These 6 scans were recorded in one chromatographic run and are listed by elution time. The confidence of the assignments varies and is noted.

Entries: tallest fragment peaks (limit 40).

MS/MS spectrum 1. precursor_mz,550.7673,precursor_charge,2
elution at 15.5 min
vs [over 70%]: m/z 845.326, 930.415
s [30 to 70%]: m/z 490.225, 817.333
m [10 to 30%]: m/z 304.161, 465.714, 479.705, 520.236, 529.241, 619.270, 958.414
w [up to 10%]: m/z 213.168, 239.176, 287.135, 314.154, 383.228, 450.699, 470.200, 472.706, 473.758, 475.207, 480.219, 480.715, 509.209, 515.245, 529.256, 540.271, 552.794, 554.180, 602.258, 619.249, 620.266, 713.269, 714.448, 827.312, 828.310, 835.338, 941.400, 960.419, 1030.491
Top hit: AVLSE[Dehydrated]EGEER
Posterior probability: 55%
Alternative assignments: AVLS[Dehydrated]EEGEER, probability 35%
What each peak is (top candidate):
mz,ion
287.135,y2-NH3
304.161,y2
465.714,y8^2+
490.225,y4
515.245,y9^2+
619.270,y5
713.269,y6-NH3
817.333,y7
930.415,y8

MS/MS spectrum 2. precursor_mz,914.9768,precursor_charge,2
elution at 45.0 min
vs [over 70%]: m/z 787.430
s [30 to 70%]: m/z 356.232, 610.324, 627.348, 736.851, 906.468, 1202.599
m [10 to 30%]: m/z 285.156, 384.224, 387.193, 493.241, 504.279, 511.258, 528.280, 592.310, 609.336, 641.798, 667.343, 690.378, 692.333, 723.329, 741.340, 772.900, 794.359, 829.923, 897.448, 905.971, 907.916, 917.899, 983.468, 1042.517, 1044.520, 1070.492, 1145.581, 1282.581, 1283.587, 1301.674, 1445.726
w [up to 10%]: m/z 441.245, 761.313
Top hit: IGNVGSVGTEQPSAE[Methyl]TIR
Posterior probability: 75%
Alternative assignments: IGNVGSVGTEQPSAETIR[Methyl], probability 5%
What each peak is (top candidate):
mz,ion
285.156,b3
356.232,a4
384.224,b4
441.245,b5
528.280,b6
609.336,b7-H2O
610.324,b7-NH3
627.348,b7
667.343,b8-NH3
690.378,y6
772.900,y15^2+
787.430,y7
829.923,y16^2+
905.971,precursor-H2O^2+
906.468,precursor-NH3^2+
1042.517,b11
1145.581,y10
1202.599,y11
1301.674,y12
1445.726,y14

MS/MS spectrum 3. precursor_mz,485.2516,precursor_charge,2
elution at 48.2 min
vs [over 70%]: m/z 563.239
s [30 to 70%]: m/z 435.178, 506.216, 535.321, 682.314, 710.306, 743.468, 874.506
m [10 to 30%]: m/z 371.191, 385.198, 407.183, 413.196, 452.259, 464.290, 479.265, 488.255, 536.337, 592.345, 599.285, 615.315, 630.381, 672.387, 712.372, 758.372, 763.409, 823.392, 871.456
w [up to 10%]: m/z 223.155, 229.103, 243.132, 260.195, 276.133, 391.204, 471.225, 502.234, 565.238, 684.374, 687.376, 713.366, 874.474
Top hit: [Glu->pyro-Glu]-EWHAGFLK
Posterior probability: 70%
What each peak is:
mz,ion
260.195,y2
276.133,internal AGF
407.183,a3
413.196,internal HAGF
435.178,b3
464.290,y4
506.216,b4
535.321,y5
563.239,b5
672.387,y6
682.314,a6
710.306,b6
823.392,b7

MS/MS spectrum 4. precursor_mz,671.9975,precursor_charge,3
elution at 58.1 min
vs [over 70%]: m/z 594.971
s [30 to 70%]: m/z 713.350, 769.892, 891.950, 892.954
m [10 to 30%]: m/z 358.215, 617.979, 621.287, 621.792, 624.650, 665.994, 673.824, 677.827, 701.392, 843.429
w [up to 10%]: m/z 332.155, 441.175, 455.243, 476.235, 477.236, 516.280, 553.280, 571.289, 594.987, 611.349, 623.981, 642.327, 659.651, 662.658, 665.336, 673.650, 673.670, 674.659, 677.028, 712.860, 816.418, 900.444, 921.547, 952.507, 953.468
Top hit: GSSPFLAIC[Carbamidomethyl]QHN[Deamidated]NVELAR
Posterior probability: 95%
Backbone bonds with an ion: 10 of 17 | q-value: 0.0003
What each peak is:
mz,ion
477.236,y8^2+
571.289,b6-H2O
594.971,y15^3+
621.287,y10^2+
621.792,y10^2+ iso1
623.981,y16^3+
642.327,b7-H2O
665.994,precursor-H2O^3+
677.827,y11^2+
701.392,y6
713.350,y12^2+
769.892,y13^2+
816.418,y7
843.429,y14^2+
891.950,y15^2+
953.468,y8

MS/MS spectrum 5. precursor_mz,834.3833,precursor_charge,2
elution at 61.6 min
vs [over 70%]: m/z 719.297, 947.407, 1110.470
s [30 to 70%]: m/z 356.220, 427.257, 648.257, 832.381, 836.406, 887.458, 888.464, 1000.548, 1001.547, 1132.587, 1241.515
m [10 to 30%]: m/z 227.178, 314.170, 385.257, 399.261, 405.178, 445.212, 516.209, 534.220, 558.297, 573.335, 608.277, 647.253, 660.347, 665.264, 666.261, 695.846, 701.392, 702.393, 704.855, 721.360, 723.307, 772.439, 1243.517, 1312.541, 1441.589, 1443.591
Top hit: IIEAMYDLANEDDR
Posterior probability: 75%
What each peak is:
mz,ion
227.178,b2
314.170,internal IEA
356.220,b3
399.261,a4
405.178,y3
427.257,b4
445.212,internal IEAM
516.209,y4-H2O
534.220,y4
558.297,b5
648.257,y5
719.297,y6
721.360,b6
832.381,y7
947.407,y8
1110.470,y9
1241.515,y10
1312.541,y11
1441.589,y12

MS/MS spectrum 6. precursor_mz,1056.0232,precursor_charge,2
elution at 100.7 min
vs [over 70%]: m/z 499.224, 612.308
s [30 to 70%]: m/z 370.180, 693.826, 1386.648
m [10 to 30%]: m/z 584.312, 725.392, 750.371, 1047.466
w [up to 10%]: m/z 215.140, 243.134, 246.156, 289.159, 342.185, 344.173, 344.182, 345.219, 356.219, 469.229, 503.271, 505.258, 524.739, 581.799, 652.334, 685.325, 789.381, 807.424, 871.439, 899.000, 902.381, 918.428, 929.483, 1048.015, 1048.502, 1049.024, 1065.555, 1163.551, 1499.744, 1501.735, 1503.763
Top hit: C[Pyro-carbamidomethyl]LLEILPEIEEHFC[Carbamidomethyl]VAR
Posterior probability: 70%
What each peak is:
mz,ion
215.140,internal LE-CO
243.134,internal LE
246.156,y2
342.185,a3
345.219,y3
356.219,internal LLE
370.180,b3
469.229,internal PEIE
499.224,b4
505.258,y4
584.312,a5
612.308,b5
652.334,y5
685.325,y11-NH3^2+
693.826,y11^2+
725.392,b6
750.371,y12^2+
789.381,y6
871.439,y14^2+
918.428,y7
1047.466,y8
1386.648,y11
1499.744,y12

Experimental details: The sample was taken from Adineta vaga. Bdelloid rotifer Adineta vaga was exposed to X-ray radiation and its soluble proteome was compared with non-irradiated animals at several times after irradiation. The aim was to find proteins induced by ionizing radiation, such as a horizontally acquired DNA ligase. Experimental condition: material: whole animal soluble protein extract. Enzymatic digestion was performed using trypsin. The mass spectrometer used for acquisition was timsTOF Pro.